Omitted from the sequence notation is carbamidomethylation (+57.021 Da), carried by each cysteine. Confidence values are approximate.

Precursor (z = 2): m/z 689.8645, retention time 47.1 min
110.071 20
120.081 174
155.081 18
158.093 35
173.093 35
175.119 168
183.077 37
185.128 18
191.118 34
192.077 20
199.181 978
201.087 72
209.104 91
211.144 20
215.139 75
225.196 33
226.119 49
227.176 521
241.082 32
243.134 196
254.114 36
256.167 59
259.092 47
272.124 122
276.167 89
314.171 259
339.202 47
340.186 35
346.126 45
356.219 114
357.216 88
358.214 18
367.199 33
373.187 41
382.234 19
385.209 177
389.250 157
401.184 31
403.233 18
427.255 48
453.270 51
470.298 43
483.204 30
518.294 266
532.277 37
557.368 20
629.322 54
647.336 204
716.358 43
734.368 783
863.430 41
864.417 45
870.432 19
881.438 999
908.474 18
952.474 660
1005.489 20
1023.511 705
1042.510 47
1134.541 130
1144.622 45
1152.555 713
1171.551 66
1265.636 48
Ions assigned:
imm F	120.081
y1-NH3	158.093
int(EA-CO)	173.093
y1	175.119
int(EA-H2O)	183.077
a2	199.181
int(EA)	201.087
int(LT)	215.139
b2	227.176
int(EE-H2O)	241.082
int(LE)	243.134
int(EAA-H2O)	254.114
int(EE)	259.092
int(EAA)	272.124
y2	276.167
int(LEA)	314.171
int(SEE)	346.126
b3	356.219
int(LEAA)	385.209
y3	389.250
b4	427.255
y4	518.294
y5-H2O	629.322
y5	647.336
y6-H2O	716.358
y6	734.368
y7-H2O	863.430
y7-NH3	864.417
y7	881.438
y8	952.474
y9	1023.511
y10-H2O	1134.541
y10	1152.555
y11	1265.636
Peptide call: ILEAAFSEELTR
How sure: confident
Mods: none
Monoisotopic mass: 1377.7140 Da
Intensity explained: 88%
Protein's organism: Homo sapiens

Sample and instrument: Species sampled: Homo sapiens. The fragments were produced by HCD.